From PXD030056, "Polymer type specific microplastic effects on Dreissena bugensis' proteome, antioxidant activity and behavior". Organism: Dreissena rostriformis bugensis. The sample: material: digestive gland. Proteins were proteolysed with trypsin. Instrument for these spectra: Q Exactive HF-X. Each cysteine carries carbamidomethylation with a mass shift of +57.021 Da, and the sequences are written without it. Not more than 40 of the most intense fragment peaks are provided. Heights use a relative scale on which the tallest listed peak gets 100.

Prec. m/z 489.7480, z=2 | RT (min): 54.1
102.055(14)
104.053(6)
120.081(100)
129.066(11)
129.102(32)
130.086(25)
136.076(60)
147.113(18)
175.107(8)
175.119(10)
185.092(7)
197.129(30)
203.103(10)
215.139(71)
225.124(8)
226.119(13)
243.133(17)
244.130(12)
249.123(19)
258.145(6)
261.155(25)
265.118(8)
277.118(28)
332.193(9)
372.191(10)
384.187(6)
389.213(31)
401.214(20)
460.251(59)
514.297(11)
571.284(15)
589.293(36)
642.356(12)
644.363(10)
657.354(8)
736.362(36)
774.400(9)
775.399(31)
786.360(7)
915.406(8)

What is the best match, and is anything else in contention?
{"ELFEAGANK": 0.99}

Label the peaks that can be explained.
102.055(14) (a1)
104.053(6) (unknown)
120.081(100) (imm F)
129.066(11) (internal-AG)
129.102(32) (y1-H2O)
130.086(25) (y1-NH3)
136.076(60) (unknown)
147.113(18) (y1)
175.107(8) (unknown)
175.119(10) (unknown)
185.092(7) (unknown)
197.129(30) (unknown)
203.103(10) (unknown)
215.139(71) (a2)
225.124(8) (b2-H2O)
226.119(13) (unknown)
243.133(17) (b2)
244.130(12) (y2-NH3)
249.123(19) (internal-FE-CO)
258.145(6) (unknown)
261.155(25) (y2)
265.118(8) (unknown)
277.118(28) (internal-FE)
332.193(9) (y3)
372.191(10) (b3-H2O)
384.187(6) (unknown)
389.213(31) (y4)
401.214(20) (unknown)
460.251(59) (y5)
514.297(11) (unknown)
571.284(15) (y6-H2O)
589.293(36) (y6)
642.356(12) (unknown)
644.363(10) (unknown)
657.354(8) (unknown)
736.362(36) (y7)
774.400(9) (unknown)
775.399(31) (unknown)
786.360(7) (unknown)
915.406(8) (unknown)

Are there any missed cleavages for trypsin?
No missed cleavages.